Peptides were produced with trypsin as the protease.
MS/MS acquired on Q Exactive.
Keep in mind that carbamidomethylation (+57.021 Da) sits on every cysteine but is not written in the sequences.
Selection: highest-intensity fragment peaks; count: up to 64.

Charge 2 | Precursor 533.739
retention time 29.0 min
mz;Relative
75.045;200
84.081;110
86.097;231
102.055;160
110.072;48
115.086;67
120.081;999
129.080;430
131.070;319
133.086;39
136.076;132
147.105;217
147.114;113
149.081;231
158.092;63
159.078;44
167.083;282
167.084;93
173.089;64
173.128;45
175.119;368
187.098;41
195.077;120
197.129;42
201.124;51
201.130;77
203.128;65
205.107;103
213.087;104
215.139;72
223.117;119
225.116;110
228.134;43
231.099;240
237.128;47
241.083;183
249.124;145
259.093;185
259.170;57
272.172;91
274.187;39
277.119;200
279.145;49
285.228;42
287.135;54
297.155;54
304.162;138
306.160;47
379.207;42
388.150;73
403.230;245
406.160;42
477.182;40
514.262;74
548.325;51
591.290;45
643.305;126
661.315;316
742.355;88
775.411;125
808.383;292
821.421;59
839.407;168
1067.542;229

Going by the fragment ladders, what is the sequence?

Precursor at m/z 533.739 and 2+, hence neutral mass 1065.463 Da.

Series: y; read from: C-terminus; start: water plus a proton (19.018):
y1 175.119: +156.101 = R
y2 304.162: +129.043 = E
y3 403.230: +99.068 = V
y5 661.315: +258.085 = possibly E + E
y6 808.383: +147.068 = F
MH+ exceeds the last y ion by 258.09, corresponding to possibly E + E

b series (read from the N-terminus; start 1.007, a proton):
b2 259.093: +258.086 = possibly E + E
b3 406.160: +147.067 = F

The steps fix [258.086 Da]F[258.085 Da]VER, where a mass stands for residues that they leave open.

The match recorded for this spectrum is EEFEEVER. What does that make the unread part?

258.086 = EE (calculated 258.085)
258.085 = EE (calculated 258.085)
Its calculated mass is 1065.461 Da, and the precursor gives 1065.463.

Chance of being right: 99%
Explained peaks: y1 175.119, y2 304.162, y3 403.230, y5 661.315, y6 808.383, b2 259.093, b3 406.160, y1-NH3 158.092, y2-NH3 287.135, y4-H2O 514.262, y5-H2O 643.305, b2-H2O 241.083, b3-H2O 388.150, a1 102.055, a2 231.099, int EF-CO 249.124, int EF 277.119, immonium F 120.081